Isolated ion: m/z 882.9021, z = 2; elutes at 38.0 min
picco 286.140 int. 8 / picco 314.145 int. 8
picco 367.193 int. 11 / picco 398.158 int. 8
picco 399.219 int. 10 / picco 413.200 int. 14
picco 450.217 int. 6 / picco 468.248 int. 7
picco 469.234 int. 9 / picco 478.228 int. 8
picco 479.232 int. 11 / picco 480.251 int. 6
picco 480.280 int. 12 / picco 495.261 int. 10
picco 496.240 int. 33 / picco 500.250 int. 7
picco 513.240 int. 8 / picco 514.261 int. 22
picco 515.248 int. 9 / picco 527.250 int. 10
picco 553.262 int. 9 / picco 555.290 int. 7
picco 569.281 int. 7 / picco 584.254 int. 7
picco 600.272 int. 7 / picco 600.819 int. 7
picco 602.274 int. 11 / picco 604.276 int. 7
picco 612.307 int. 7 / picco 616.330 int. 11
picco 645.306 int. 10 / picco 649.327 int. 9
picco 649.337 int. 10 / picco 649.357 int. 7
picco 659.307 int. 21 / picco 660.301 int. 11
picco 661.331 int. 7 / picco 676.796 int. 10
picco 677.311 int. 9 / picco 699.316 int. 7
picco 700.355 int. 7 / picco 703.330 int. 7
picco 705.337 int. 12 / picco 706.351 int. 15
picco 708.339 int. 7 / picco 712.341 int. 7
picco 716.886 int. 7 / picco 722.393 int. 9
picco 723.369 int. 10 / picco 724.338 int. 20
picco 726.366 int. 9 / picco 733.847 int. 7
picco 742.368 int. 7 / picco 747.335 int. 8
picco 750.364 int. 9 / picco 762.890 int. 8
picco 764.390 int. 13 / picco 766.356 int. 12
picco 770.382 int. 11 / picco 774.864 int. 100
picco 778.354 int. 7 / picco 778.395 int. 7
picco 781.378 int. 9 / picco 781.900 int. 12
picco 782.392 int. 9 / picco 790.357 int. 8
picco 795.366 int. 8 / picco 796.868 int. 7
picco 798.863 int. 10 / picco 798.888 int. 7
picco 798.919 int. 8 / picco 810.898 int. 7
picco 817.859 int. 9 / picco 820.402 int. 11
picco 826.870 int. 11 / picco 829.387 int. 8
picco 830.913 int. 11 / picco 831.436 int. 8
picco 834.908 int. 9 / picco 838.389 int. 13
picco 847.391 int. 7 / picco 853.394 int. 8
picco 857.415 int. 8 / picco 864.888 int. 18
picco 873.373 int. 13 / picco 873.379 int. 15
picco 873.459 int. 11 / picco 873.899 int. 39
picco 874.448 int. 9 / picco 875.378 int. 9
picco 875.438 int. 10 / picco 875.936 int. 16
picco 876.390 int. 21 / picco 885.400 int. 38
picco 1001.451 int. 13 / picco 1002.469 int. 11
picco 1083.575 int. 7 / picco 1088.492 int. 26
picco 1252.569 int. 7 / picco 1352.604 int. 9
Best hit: ESPVTYSYDNEGYLK
P(correct): 99%
Modifications: none | Calculated monoisotopic mass: 1763.7890 Da | Mass error: +0.4 ppm | Intensity explained: 32% | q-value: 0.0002 | Measured neutral mass: 1763.790 Da | Order not fixed by the main ion series: E1-S2, P3-V4, N10-E11, G12-K15
Fragment matches: a3 = 286.14, b4 = 413.20, y4 = 480.28, b5-H2O = 496.24, b5 = 514.26, b6-H2O = 659.31, y11++ = 676.80, b6 = 677.31, y6-NH3 = 706.35, y6 = 723.37, y13-NH3++ = 766.36, y13++ = 774.86, y7 = 838.39, precursor-H2O++ = 873.90, y8 = 1001.45, y9 = 1088.49, y11 = 1352.60

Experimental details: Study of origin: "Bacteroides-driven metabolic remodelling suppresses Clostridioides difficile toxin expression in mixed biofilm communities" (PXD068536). The biological source of the sample is Phocaeicola dorei CL02T00C15. Biofilms in SAB+ medium under anaerobic conditions; tryptic digestion; label-free nanoLC (C18 PepSep) coupled to timsTOF Pro in DDA-PASEF mode. Conditions of this sample: strain: CL02T00C15; medium: SAB+ broth. The peptides result from digestion with trypsin. The instrument used was timsTOF Pro.